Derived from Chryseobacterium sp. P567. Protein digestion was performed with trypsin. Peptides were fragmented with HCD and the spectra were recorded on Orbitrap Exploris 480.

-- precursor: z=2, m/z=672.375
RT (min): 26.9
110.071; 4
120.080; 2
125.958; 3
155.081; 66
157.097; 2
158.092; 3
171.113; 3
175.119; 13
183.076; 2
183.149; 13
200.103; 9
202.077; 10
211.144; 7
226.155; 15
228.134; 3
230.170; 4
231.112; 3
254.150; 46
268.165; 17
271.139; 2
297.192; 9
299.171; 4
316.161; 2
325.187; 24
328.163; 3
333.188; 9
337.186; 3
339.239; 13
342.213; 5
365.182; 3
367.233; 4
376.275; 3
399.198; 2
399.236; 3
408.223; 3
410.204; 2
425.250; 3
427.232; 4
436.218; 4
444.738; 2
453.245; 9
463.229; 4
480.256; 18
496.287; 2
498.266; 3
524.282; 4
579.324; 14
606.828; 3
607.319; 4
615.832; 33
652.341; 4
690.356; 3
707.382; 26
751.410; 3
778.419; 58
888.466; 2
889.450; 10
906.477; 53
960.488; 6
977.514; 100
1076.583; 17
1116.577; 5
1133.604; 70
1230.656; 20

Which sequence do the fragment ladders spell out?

The 2+ precursor ion, m/z 672.375, has neutral mass 1342.735 Da.

y ladder, read from the C-terminal end, beginning with water plus a proton (19.018):
y1 175.119: +156.101 = R
y3 333.188: +158.069 = a gap that could be A + S, or G + T
y4 480.256: +147.068 = F
y5 579.324: +99.068 = V
y6 707.382: +128.058 = Q
y7 778.419: +71.037 = A
y8 906.477: +128.058 = Q
y9 977.514: +71.037 = A
y10 1076.583: +99.069 = V
y11 1133.604: +57.021 = G
y12 1230.656: +97.052 = P
The gap from the last y ion to the whole peptide (MH+) is 113.09, which corresponds to L/I

Here is the b series, read from the N-terminus and starting from a proton (1.007):
b2 211.144: +210.137 = a gap that could be L/I + P
b3 268.165: +57.021 = G
b4 367.233: +99.068 = V

Result: LPGVAQAQVF<158.069>R, incomplete where a mass is shown. L is written for L/I.

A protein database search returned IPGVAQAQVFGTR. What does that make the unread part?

158.069: GT, 158.069 by calculation
Peptide mass: 1342.736 Da (calculated).

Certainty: 0.99
Fragment matches: 120.080 (imm. F), 155.081 (int PG), 157.097 (int GV), 158.092 (y1-NH3), 171.113 (int VA), 175.119 (y1), 183.149 (a2), 200.103 (int AQ), 211.144 (b2), 228.134 (int QV), 254.150 (int PGV), 268.165 (b3), 271.139 (int AQA), 299.171 (int VAQ), 316.161 (y3-NH3), 325.187 (int PGVA), 328.163 (int QAQ), 333.188 (y3), 339.239 (a4), 367.233 (b4), 399.198 (int AQAQ), 427.232 (int QAQV), 444.738 (y8-H2O++), 453.245 (int PGVAQ), 463.229 (y4-NH3), 480.256 (y4), 524.282 (int PGVAQA), 579.324 (y5), 606.828 (y12-H2O++), 607.319 (y12-NH3++), 615.832 (y12++), 690.356 (y6-NH3), 707.382 (y6), 778.419 (y7), 888.466 (y8-H2O), 889.450 (y8-NH3), 906.477 (y8), 960.488 (y9-NH3), 977.514 (y9), 1076.583 (y10), 1116.577 (y11-NH3), 1133.604 (y11), 1230.656 (y12)